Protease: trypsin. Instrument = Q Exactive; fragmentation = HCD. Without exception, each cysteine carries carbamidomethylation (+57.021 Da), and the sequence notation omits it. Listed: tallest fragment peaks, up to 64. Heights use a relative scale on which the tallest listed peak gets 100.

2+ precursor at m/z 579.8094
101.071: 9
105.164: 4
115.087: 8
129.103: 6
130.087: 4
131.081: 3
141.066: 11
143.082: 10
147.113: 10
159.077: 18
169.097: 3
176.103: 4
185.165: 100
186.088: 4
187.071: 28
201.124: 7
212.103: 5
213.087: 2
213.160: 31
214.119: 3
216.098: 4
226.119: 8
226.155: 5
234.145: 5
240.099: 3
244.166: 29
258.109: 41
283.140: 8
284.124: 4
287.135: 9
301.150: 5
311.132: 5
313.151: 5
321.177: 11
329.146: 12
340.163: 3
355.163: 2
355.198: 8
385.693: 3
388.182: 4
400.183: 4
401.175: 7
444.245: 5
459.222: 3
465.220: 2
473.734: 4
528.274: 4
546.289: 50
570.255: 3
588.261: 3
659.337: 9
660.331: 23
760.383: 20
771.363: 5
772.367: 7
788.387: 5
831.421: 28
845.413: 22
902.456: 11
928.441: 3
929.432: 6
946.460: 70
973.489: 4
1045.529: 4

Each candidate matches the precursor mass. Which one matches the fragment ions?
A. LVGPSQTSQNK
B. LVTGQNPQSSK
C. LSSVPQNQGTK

B = LVTGQNPQSSK. Compare the matched b and y ions: 5 for A, 11 for B and 3 for C.

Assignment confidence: 99%
Explained peaks: {"101.07": "imm Q", "129.10": "y1-H2O", "130.09": "y1-NH3", "131.08": "int(TG-CO)", "141.07": "int(TG-H2O)", "147.11": "y1", "159.08": "int(TG)", "185.17": "a2", "186.09": "int(GQ)", "201.12": "int(VT)", "212.10": "int(NP)", "213.16": "b2", "216.10": "int(QS)", "226.12": "int(PQ)", "234.15": "y2", "287.14": "int(TGQ)", "313.15": "int(PQS)", "321.18": "y3", "340.16": "int(QNP)", "385.69": "y7-H2O++", "400.18": "int(PQSS)", "401.18": "int(TGQN)", "465.22": "y9-NH3++", "473.73": "y9++", "528.27": "y5-H2O", "546.29": "y5", "660.33": "y6", "771.36": "y7-NH3", "788.39": "y7", "845.41": "y8", "928.44": "y9-H2O", "929.43": "y9-NH3", "946.46": "y9", "1045.53": "y10"}